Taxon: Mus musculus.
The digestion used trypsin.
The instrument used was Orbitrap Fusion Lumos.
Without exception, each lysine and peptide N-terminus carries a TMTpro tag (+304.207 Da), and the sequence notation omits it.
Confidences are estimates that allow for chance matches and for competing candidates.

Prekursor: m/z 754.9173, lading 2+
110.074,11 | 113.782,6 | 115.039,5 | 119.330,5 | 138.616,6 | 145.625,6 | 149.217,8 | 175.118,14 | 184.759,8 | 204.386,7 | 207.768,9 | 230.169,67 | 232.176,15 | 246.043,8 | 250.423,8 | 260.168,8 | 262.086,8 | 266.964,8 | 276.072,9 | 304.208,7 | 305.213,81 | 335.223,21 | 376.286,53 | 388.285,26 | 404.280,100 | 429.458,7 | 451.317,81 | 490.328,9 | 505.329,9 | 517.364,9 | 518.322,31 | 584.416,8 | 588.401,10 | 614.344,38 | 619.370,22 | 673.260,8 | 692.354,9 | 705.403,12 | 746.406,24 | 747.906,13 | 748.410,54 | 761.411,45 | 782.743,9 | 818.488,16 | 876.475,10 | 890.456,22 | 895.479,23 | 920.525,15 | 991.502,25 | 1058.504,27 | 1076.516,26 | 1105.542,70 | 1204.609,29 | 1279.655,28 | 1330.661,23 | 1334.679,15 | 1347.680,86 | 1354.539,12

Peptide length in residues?
A total of 7 residues.

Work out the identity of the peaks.
451.317,y1
614.344,y2
761.411,y3
890.456,y4
991.502,y5
1105.542,y6
404.280,b1
518.322,b2
619.370,b3
748.410,b4
895.479,b5
1058.504,b6
376.286,a1
490.328,a2
746.406,precursor-NH3²⁺
305.213,tag ion

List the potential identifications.
VNTEFM(diox)K
Match confidence: strong, 90%
Alternative assignments: none